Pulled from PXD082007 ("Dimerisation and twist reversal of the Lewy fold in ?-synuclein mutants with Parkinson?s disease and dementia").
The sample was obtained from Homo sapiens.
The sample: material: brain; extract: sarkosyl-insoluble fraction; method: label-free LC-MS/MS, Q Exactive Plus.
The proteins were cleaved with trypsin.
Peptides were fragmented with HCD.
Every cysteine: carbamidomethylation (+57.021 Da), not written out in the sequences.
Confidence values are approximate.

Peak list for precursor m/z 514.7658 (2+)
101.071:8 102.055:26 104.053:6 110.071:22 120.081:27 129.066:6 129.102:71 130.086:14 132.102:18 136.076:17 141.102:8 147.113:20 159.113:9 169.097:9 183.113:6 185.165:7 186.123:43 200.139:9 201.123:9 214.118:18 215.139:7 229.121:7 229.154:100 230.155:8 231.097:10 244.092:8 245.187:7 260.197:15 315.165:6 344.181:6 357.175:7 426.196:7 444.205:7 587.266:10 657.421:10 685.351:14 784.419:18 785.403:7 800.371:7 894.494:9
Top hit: NVTELNEPL, 99%
PTMs: none
Formula: C44H73N11O17
Theoretical neutral mass: 1027.5186 Da
Mass error: -1.5 ppm
Intensity explained: 39%
Bonds covered: 5 of 8
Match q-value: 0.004
Protein match: 14-3-3 protein gamma (YWHAG, P61981)
Species: Homo sapiens
Measured neutral mass: 1027.517 Da
Termini: one end was not made by the enzyme
Order not fixed by the main ion series: N1-V2, L5-E7
Interpreted peaks: E immonium 102.055; y1 132.102; a2 186.123; b2 214.118; y2 229.154; b3 315.165; internal TEL 344.181; internal ELN 357.175; b4-H2O 426.196; b4 444.205; b7 800.371